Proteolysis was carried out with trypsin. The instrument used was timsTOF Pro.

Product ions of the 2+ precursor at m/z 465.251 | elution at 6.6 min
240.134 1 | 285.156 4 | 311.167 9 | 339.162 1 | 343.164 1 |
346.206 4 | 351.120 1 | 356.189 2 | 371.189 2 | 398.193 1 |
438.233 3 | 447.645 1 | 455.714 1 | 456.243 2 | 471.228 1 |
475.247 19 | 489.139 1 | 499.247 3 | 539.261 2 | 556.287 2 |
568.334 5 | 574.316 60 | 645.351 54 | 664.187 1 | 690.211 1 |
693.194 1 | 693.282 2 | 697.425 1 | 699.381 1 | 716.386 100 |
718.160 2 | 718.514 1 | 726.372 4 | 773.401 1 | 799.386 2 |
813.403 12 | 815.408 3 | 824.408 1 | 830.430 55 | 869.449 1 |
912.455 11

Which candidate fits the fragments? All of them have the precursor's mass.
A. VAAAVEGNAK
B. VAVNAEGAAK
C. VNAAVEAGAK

Candidate C, VNAAVEAGAK. For the b and y ions, the match counts are 1 for A, 3 for B and 8 for C.

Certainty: 99%
Identified fragments:
716.386  y8+
574.316  y6+
830.430  y9+
645.351  y7+
475.247  y5+
813.403  y9-NH3+
346.206  y4+
285.156  b3+
438.233  b5-NH3+
456.243  precursor-H2O++
356.189  b4+
371.189  int. AAVE
339.162  b4-NH3+